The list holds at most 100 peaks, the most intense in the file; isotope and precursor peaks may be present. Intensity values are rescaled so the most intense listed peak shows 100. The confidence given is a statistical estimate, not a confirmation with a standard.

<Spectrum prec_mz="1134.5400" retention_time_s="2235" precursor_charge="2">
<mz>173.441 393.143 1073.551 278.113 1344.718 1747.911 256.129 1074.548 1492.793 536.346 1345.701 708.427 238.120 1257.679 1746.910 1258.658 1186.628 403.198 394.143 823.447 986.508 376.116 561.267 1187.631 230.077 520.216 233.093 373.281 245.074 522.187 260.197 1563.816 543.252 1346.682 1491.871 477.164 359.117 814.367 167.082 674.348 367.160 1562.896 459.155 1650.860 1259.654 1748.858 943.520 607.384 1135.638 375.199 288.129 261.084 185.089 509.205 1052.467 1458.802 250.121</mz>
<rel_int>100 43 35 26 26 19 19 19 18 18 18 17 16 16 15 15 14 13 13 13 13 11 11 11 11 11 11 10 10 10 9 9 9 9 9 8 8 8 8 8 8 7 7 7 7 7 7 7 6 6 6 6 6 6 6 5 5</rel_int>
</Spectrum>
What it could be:
1) YNDEPSAFSALSYDTAYLLK - 99%
Modifications: none; Elemental formula: C104H150N22O35; Calculated monoisotopic mass: 2267.0634 Da; Precursor error: +0.9 ppm; Share of listed intensity explained: 56%; Bonds covered: 14 of 19; Species: Fusobacterium nucleatum; Measured neutral mass: 2267.065 Da
Peak labels: 230.077 (internal-ND); 238.120 (internal-PSA-H2O); 250.121 (a2); 256.129 (internal-PSA); 260.197 (y2); 261.084 (b2-NH3); 278.113 (b2); 359.117 (internal-NDE); 373.281 (y3); 376.116 (b3-NH3); 393.143 (b3); 394.143 (b3 isotope); 403.198 (internal-PSAF); 522.187 (b4); 536.346 (y4); 561.267 (internal-PSAFSA); 607.384 (y5); 708.427 (y6); 823.447 (y7); 986.508 (y8); 1073.551 (y9); 1074.548 (y9 isotope); 1186.628 (y10); 1187.631 (y10 isotope); 1257.679 (y11); 1344.718 (y12); 1746.910 (y16); 1747.911 (y16 isotope)

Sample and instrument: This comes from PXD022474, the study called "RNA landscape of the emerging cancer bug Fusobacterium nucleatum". The biological source of the sample is Fusobacterium nucleatum subsp. nucleatum ATCC 23726. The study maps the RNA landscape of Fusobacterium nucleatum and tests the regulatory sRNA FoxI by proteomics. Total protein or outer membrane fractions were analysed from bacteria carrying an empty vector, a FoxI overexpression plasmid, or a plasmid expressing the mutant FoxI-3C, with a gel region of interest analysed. Proteins alkylated, acetone precipitated and trypsin digested; peptides desalted and analysed by nano LC-MS/MS on an Orbitrap Fusion with PicoView ion source. Sample conditions: strain: ATCC 23726. The proteins had been digested by trypsin. Recorded with HCD fragmentation (instrument: Orbitrap Fusion).